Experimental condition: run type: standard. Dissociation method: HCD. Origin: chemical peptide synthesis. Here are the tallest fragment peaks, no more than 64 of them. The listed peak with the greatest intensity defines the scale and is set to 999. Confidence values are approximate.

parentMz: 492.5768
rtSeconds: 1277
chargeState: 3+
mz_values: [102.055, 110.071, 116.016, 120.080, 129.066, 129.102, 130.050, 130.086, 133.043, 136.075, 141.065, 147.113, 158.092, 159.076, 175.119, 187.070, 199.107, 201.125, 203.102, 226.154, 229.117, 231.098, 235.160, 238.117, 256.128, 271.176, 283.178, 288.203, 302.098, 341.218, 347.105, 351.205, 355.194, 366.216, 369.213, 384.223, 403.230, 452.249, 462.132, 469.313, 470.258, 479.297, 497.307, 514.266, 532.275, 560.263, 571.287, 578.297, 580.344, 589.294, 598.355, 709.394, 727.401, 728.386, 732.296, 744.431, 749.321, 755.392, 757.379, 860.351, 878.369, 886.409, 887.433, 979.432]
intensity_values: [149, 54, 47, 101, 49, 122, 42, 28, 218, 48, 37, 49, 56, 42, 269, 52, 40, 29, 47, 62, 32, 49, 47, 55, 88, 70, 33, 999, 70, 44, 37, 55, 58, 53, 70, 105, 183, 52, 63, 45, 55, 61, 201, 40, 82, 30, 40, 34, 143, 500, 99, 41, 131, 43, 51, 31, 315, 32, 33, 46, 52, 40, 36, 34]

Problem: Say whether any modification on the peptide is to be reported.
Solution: Affirmative: carbamidomethylation on C8.

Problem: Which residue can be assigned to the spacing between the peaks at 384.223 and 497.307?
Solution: It works out to 113.084, which fits leucine or isoleucine (L/I) (residue mass 113.084).

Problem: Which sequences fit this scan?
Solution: KPGTITEC[Carbamidomethyl]GEDIR
Posterior probability: 99%

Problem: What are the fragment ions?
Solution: {"102.055": "immonium E", "133.043": "immonium C(cam)", "141.065": "int(GT-H2O)", "158.092": "y1-NH3", "159.076": "int(GT)", "175.119": "y1", "187.070": "int(GE)", "201.125": "int(DI-CO)", "203.102": "int(TE-CO)", "226.154": "b2", "229.117": "int(DI)", "231.098": "int(TE)", "238.117": "int(PGT-H2O)", "256.128": "int(PGT)", "271.176": "y2-NH3", "283.178": "b3", "288.203": "y2", "302.098": "int(GED)", "347.105": "int(EC[Carbamidomethyl]G)", "355.194": "b7-H2O++", "366.216": "b4-H2O", "369.213": "int(PGTI)", "384.223": "b4", "403.230": "y3", "462.132": "int(C[Carbamidomethyl]GED)", "469.313": "a5", "470.258": "int(PGTIT)", "479.297": "b5-H2O", "497.307": "b5", "514.266": "y4-H2O", "532.275": "y4", "571.287": "y5-H2O", "580.344": "b6-H2O", "589.294": "y5", "598.355": "b6", "709.394": "b7-H2O", "727.401": "b7", "732.296": "y6-NH3", "749.321": "y6", "860.351": "y7-H2O", "878.369": "y7", "887.433": "b8"}